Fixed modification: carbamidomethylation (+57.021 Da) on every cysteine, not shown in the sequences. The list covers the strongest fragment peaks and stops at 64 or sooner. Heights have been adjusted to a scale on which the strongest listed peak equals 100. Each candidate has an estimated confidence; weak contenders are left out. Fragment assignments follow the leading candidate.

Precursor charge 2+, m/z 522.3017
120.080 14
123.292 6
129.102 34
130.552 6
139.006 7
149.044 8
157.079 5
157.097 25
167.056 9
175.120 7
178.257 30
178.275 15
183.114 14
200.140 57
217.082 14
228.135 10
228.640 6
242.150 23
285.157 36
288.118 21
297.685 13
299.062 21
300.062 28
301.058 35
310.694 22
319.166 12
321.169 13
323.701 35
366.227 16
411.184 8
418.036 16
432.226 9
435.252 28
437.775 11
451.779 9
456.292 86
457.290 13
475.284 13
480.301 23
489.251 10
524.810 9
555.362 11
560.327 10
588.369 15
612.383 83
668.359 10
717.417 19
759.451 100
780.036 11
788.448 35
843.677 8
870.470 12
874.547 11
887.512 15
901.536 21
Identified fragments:
mz,ion
175.120,y1 +R
456.292,y4 +PLA
555.362,y5 +V
612.383,y6 +G
759.451,y7 +F
887.512,y8 +Q
157.097,b1 +[+43.0058]-I
285.157,b2 +Q
432.226,b3 +F
489.251,b4 +G
129.102,a1
120.080,imm(F)
Top candidate: [+43.0058]-IQFGVPLAR
ID confidence: 0.90
Mods: carbamylation on the N-terminus
Elemental formula: C48H78N14O12
Calculated monoisotopic mass: 1042.5924 Da
Precursor error: -3.4 ppm
Bond coverage: 6 of 8
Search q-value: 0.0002
From protein: Glutaryl-CoA dehydrogenase, mitochondrial (Gcdh, Q60759)

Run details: Taxon: Mus musculus. Recorded for this sample: material: liver; time: adult; extract: 80S ribosome (monosome) proteins. Peptides were generated by digestion with trypsin. For these measurements the instrument was Orbitrap Fusion Lumos and fragmentation was done by HCD.